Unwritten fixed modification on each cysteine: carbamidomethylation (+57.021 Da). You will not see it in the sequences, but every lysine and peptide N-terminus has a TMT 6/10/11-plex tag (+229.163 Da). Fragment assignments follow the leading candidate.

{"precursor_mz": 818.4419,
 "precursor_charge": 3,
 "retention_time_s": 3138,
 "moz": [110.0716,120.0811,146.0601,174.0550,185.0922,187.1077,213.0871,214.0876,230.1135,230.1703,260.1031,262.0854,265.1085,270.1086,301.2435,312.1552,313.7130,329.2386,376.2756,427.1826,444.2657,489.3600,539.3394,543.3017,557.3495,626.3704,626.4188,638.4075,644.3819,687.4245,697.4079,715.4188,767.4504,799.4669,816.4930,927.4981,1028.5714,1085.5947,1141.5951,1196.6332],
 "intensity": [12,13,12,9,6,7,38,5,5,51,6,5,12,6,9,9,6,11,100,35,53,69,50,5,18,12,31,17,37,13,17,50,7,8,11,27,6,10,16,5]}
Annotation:
| m/z | ion |
|---|---|
| 376.2756 | y_1 +K |
| 489.3600 | y_2 +L |
| 626.4188 | y_3 +H |
| 313.7130 | y_3++ |
| 816.4930 | y_4 +W[Trp->Kynurenin] |
| 1028.5714 | y_6 +PD |
| 1085.5947 | y_7 +G |
| 543.3017 | y_7++ |
| 329.2386 | b_1 +V |
| 444.2657 | b_2 +D |
| 557.3495 | b_3 +I |
| 644.3819 | b_4 +S |
| 715.4188 | b_5 +A |
| 927.4981 | b_7 +PD |
| 1141.5951 | b_9 +VD |
| 799.4669 | y_4-NH3 |
| 1196.6332 | y_8-NH3 |
| 539.3394 | b_3-H2O |
| 626.3704 | b_4-H2O |
| 697.4079 | b_5-H2O |
| 301.2435 | a_1 |
| 687.4245 | a_5 |
| 185.0922 | int(PD-CO) |
| 213.0871 | int(PD) |
| 270.1086 | int(GPD) |
| 312.1552 | int(PDV) |
| 427.1826 | int(PDVD) |
| 110.0716 | H immonium |
| 230.1703 | whole tag |
Putative IDs:
1. VDISAPDVDVQGPDW[Trp->Kynurenin]HLK (confidence 0.90)
Intensity explained: 88%
Bonds covered: 13 of 17
Protein match: AHNAK nucleoprotein (Ahnak, E9Q616)
Position in protein: 1235-1252
Measured neutral mass: 2452.304 Da
Order not fixed by the main ion series: P6-D7, V8-D9, V10-Q11, P13-D14

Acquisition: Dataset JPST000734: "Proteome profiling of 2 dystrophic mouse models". Organism(s): Mus musculus. Sample details: strain: C57BL/6 background; material: tibialis anterior muscle; health: mixed: healthy and Duchenne muscular dystrophy models; time: 16 weeks of age; multiplexed genotypes: wild type, mdx, mdx52 (3 mice each); fraction: IEF fraction 20. Proteins were cut into peptides with trypsin. Instrument and fragmentation method: Q Exactive, HCD.